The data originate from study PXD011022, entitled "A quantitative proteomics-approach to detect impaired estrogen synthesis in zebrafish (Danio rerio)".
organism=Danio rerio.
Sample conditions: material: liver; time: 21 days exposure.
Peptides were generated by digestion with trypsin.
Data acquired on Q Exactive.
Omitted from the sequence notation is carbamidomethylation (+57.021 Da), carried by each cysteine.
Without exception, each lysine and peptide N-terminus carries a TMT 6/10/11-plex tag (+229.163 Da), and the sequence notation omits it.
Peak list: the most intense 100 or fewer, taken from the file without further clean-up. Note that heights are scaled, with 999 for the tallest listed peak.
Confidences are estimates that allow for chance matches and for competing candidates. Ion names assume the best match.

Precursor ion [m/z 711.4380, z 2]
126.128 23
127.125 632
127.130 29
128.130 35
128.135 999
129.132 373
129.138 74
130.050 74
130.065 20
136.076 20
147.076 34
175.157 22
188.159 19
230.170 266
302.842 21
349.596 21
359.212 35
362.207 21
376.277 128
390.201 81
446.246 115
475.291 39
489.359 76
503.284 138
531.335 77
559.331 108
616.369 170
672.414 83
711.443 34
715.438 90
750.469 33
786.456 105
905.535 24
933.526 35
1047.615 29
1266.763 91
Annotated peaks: 376.277: y1, 489.359: y2, 750.469: y4, 359.212: b1, 446.246: b2, 559.331: b3, 672.414: b4, 786.456: b5, 933.526: b6, 531.335: a3, 905.535: a6, 711.443: p++, 230.170: whole tag, 126.128: tag reporter, 127.125: tag reporter, 127.130: tag reporter, 128.130: tag reporter, 128.135: tag reporter, 129.132: tag reporter, 129.138: tag reporter
Suggested sequence: ESLLNFIK [near certain, 99%]
PTMs: only the fixed ones; Theoretical neutral mass: 1420.8695 Da; Error: -5.7 ppm; Bonds covered: 7 of 7; Protein match: Protein disulfide-isomerase (p4hb, A0A0R4IPV5); Precursor neutral mass: 1420.861 Da; Order not fixed by the main ion series: none